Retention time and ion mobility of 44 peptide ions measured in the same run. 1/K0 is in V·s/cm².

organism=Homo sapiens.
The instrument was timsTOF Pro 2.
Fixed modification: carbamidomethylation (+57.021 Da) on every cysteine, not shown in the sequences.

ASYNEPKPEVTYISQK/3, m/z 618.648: 48.2 min, 1/K0 0.885
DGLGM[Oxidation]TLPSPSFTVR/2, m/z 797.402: 75.8 min, 1/K0 1.063
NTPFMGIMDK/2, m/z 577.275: 66.3 min, 1/K0 0.907
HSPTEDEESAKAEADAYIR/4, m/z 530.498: 49.8 min, 1/K0 0.866
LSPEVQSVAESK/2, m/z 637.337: 43.6 min, 1/K0 0.959
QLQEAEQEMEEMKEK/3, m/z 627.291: 51.1 min, 1/K0 0.929
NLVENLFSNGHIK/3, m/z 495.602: 70.6 min, 1/K0 0.816
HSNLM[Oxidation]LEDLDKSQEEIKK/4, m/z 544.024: 45.8 min, 1/K0 0.823
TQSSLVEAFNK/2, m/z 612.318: 55.2 min, 1/K0 0.945
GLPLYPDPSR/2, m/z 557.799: 60.2 min, 1/K0 0.903
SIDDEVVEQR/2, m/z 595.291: 43.9 min, 1/K0 0.931
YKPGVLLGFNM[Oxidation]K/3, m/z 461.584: 58.4 min, 1/K0 0.790
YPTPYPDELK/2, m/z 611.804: 57.1 min, 1/K0 0.968
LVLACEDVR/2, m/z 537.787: 51.2 min, 1/K0 0.895
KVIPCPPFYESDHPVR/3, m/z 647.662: 55.7 min, 1/K0 0.925
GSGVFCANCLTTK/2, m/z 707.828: 54.6 min, 1/K0 1.011
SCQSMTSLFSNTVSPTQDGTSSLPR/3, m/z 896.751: 77.7 min, 1/K0 1.025
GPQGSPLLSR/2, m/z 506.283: 41.4 min, 1/K0 0.865
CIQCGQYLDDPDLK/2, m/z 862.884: 59.5 min, 1/K0 1.130
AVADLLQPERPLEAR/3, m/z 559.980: 63.9 min, 1/K0 0.883
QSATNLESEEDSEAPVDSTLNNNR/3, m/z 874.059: 56.8 min, 1/K0 1.018
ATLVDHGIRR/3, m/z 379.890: 29.0 min, 1/K0 0.740
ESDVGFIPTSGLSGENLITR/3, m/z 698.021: 84.4 min, 1/K0 0.946
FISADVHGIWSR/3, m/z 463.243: 64.8 min, 1/K0 0.824
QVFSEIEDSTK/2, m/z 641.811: 54.3 min, 1/K0 1.008
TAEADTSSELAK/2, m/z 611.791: 33.1 min, 1/K0 0.928
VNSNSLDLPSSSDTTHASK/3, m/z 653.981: 42.8 min, 1/K0 0.939
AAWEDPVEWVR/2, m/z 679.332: 80.4 min, 1/K0 0.966
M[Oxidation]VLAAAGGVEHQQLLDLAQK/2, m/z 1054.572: 67.6 min, 1/K0 1.301
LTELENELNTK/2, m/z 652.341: 54.6 min, 1/K0 0.972
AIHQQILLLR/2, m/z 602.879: 56.8 min, 1/K0 0.996
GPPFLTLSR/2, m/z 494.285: 65.5 min, 1/K0 0.863
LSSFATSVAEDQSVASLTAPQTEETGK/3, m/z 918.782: 75.1 min, 1/K0 1.018
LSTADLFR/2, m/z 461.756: 63.6 min, 1/K0 0.852
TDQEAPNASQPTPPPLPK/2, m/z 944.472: 53.9 min, 1/K0 1.136
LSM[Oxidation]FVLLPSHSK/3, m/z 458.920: 60.3 min, 1/K0 0.789
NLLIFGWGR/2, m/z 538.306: 88.1 min, 1/K0 0.871
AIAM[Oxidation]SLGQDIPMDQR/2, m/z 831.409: 62.8 min, 1/K0 1.086
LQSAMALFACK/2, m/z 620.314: 68.7 min, 1/K0 0.938
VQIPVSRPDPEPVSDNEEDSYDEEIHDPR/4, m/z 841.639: 61.5 min, 1/K0 1.017
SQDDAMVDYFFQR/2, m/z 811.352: 82.8 min, 1/K0 1.064
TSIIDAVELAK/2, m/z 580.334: 73.8 min, 1/K0 0.931
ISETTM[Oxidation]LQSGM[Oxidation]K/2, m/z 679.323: 33.8 min, 1/K0 0.975
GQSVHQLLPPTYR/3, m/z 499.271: 50.5 min, 1/K0 0.845